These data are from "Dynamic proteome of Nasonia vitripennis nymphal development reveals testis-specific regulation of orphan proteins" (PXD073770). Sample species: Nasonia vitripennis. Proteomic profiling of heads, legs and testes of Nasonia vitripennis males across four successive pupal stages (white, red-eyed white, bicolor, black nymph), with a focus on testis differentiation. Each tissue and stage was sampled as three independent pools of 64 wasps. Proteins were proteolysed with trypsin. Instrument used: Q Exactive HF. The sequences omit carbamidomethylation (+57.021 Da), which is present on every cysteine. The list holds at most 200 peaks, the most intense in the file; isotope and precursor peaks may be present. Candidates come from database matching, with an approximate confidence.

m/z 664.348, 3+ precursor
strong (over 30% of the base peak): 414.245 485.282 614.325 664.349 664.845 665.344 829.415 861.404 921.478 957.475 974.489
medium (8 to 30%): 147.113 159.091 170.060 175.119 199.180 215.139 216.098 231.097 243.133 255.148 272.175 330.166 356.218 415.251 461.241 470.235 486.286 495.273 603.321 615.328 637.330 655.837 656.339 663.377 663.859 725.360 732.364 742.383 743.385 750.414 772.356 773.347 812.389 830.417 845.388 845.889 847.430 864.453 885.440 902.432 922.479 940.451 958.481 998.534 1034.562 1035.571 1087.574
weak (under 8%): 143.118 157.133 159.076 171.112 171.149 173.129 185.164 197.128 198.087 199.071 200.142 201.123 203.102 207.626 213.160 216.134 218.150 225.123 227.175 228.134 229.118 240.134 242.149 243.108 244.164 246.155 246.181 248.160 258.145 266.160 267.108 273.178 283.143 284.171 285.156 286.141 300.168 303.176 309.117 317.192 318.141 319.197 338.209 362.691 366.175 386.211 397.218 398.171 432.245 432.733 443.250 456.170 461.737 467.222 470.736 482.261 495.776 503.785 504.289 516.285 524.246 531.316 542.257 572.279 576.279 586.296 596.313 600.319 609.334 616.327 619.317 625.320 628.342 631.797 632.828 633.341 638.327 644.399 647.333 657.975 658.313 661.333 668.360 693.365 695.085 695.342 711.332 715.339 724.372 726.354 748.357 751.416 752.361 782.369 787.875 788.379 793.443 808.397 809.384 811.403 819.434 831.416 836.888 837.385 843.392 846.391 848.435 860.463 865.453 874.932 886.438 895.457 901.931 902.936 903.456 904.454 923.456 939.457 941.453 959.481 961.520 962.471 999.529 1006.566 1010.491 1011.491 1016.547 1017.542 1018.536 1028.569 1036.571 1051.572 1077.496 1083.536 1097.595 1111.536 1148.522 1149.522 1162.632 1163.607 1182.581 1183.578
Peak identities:
175.119,y_1
246.155,y_2
317.192,y_3
414.245,y_4
207.626,y_4(2+)
485.282,y_5
614.325,y_6
742.383,y_7
829.415,y_8
957.475,y_9
229.118,b_2
366.175,b_3
467.222,b_4
524.246,b_5
637.330,b_6
750.414,b_7
864.453,b_8
432.733,b_8(2+)
921.478,b_9
461.241,b_9(2+)
1034.562,b_10
300.168,y_3-NH3
397.218,y_4-NH3
596.313,y_6-H2O
724.372,y_7-H2O
725.360,y_7-NH3
362.691,y_7-H2O(2+)
811.403,y_8-H2O
812.389,y_8-NH3
939.457,y_9-H2O
940.451,y_9-NH3
470.235,y_9-H2O(2+)
619.317,b_6-H2O
847.430,b_8-NH3
1016.547,b_10-H2O
1017.542,b_10-NH3
201.123,a_2
609.334,a_6
1006.566,a_10
664.349,precursor(3+)
143.118,int. GL-CO
159.076,int. TG
171.112,int. GL
198.087,int. QS-H2O
199.180,int. LL-CO
216.098,int. QS
227.175,int. LL
228.134,int. LN
240.134,int. APA
242.149,int. LQ
267.108,int. EH
285.156,int. LNG
415.251,y_4 isotope
470.736,y_9-H2O(2+) isotope
486.286,y_5 isotope
615.328,y_6 isotope
616.327,y_6 2nd isotope
638.327,b_6 isotope
743.385,y_7 isotope
751.416,b_7 isotope
830.417,y_8 isotope
831.416,y_8 2nd isotope
848.435,b_8-NH3 isotope
865.453,b_8 isotope
922.479,b_9 isotope
941.453,y_9-NH3 isotope
958.481,y_9 isotope
959.481,y_9 2nd isotope
1035.571,b_10 isotope
1036.571,b_10 2nd isotope
Peptide call: VEHTGLLNGLQSQEAPAAR (very strong)
PTMs: none | Calculated mass: 1990.0232 Da | Explained intensity: 43% | Neutral mass: 1990.022 Da | Order taken from the database: V1-E2